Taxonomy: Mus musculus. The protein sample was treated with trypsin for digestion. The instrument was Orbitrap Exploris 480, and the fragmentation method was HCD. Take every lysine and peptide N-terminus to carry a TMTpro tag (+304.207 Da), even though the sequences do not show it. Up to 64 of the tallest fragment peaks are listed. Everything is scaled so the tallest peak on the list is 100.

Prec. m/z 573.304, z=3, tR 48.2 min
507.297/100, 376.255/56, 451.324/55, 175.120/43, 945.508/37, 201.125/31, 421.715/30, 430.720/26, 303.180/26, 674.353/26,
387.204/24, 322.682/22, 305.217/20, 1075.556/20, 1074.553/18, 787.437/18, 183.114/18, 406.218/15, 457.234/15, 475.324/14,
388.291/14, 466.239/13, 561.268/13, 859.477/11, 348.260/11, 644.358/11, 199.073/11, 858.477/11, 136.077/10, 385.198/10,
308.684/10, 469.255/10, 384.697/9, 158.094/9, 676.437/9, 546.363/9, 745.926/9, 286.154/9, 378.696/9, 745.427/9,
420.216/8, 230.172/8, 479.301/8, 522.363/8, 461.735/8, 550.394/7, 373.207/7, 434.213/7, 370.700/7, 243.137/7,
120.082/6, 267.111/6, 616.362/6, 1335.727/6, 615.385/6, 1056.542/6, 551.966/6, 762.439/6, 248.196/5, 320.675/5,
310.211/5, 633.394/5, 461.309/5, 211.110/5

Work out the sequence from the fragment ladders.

In neutral form, the 3+ precursor at m/z 573.304 has a mass of 1716.890 Da.

Here is the y series, read from the C-terminus and starting from water plus a proton (19.018):
y1 175.120: +156.102 = R
y2 303.180: +128.060 = Q
y4 561.268: +258.088 = a gap consistent with E + E
y5 674.353: +113.085 = L/I
y6 787.437: +113.084 = L/I
y7 858.477: +71.040 = A
y8 945.508: +87.031 = S
y9 1074.553: +129.045 = E
Remaining mass between the last y ion and MH+: 643.34 = a stretch of undetermined residues

The b ions, taken from the N-terminus, build up from a proton (1.007):
b1 376.255: +375.248 = A with the terminal +304.21
b2 507.297: +131.042 = M
b3 644.358: +137.061 = H

The steps fix AMHESALL(258.088 Da)QR, where a mass stands for residues that they leave open. Mass does not tell L from I, so L stands for either.

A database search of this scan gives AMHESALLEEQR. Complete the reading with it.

258.088 Da is EE, whose residues add up to 258.085.
Whole peptide: calculated 1716.879 Da, measured 1716.890.

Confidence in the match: confident, 99%
Matched peaks: 158.094 is y1-NH3, 175.120 is y1, 243.137 is int LE, 267.111 is int HE, 286.154 is y2-NH3, 303.180 is y2, 305.217 is tag ion, 322.682 is b3 2+, 348.260 is a1, 376.255 is b1, 387.204 is b4 2+, 421.715 is b5-H2O 2+, 430.720 is b5 2+, 457.234 is b6-H2O 2+, 466.239 is b6 2+, 479.301 is a2, 507.297 is b2, 561.268 is y4, 616.362 is a3, 644.358 is b3, 674.353 is y5, 787.437 is y6, 858.477 is y7, 859.477 is y7 isotope, 945.508 is y8, 1056.542 is y9-H2O, 1074.553 is y9, 1075.556 is y9 isotope